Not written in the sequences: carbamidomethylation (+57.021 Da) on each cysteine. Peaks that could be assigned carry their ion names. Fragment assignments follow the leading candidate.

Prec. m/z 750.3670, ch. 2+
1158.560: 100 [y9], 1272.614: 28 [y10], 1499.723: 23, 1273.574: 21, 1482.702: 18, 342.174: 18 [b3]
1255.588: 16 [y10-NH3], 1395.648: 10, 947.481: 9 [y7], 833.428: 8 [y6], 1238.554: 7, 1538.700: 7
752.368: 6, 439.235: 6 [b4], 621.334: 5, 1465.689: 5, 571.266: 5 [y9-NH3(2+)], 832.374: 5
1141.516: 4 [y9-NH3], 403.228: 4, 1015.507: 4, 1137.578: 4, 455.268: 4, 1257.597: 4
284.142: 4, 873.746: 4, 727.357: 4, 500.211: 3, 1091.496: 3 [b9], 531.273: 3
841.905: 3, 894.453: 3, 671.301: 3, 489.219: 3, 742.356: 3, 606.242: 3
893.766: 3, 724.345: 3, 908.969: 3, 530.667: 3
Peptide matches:
  NLNPNNYFNVYK, very strong, 99%
Error: -0.7 ppm
Protein: Surface antigen (SAMN05444388_101477, A0A1M5GMC7)
Protein's organism: Flavobacterium johnsoniae
Stretches of unproven order: N1-L2, Y7-N9, V10-K12

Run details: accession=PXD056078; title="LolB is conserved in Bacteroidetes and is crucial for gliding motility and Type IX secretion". Species sampled: Flavobacterium johnsoniae. Digestion of the proteins employed trypsin. Which instrument? timsTOF Pro.